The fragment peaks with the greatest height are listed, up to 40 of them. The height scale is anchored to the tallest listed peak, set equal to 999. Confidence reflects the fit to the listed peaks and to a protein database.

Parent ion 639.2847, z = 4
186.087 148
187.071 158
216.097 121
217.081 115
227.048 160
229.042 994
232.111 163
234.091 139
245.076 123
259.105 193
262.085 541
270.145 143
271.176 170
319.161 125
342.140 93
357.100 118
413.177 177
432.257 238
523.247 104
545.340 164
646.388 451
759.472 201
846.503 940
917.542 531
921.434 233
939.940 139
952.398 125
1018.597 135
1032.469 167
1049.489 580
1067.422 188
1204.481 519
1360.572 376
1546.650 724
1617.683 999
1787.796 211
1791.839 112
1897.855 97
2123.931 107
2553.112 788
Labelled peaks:
y2 319.161
y4 523.247
y15 1791.839
y16(2+) 939.940
b2 262.085
a2 234.091
Interpretation: TC(cam)VADESAENC(cam)DKSLHTLFGD(cam)K 15%; alternatively TC(cam)VADESAENC(cam)DKSLH(cam)TLFGDK 10%; alternatively TC(cam)VADESAENC(cam)DK(cam)SLHTLFGDK 5%
The site of the modification is ambiguous.
Neutral mass: 2553.110 Da

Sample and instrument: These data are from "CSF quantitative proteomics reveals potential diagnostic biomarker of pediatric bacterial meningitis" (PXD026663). Material from Homo sapiens was analysed. Sample details: material: cerebrospinal fluid. Protein cleavage by trypsin. MS used: Q Exactive. Processing: isotope clusters collapsed and converted to charge 1; other peaks left as measured.